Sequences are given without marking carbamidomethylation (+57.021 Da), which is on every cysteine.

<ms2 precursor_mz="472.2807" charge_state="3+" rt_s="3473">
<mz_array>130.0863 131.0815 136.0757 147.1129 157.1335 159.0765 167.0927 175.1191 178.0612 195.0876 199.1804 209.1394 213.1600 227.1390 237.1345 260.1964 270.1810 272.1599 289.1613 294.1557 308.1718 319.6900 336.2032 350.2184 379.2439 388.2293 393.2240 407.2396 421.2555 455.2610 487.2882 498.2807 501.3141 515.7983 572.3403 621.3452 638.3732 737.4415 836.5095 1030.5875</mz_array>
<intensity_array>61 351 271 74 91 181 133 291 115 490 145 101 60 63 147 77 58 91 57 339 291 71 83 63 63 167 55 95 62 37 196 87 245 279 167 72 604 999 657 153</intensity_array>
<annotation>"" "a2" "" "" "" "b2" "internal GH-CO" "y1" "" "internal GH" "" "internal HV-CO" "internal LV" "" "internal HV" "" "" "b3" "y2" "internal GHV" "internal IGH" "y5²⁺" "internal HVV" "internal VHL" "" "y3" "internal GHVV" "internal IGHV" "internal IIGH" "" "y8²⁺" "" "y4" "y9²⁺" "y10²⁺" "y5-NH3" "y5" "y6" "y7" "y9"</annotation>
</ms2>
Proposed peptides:
#1 SAIIGHVVHLVNR: 99%
Mods: none
Theoretical neutral mass: 1413.8205 Da
Error: -0.1 ppm
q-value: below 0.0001
Protein match: Protein kinase domain-containing protein (KK1_024565, A0A151SFE9)
Taxon: Cajanus cajan
Neutral mass: 1413.820 Da
Order not shown by the fragments: S1-A2

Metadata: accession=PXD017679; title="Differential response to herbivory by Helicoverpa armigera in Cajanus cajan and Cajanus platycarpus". The origin of the sample is Cajanus cajan. Cleavage enzyme: trypsin. Acquisition was done on Q Exactive HF.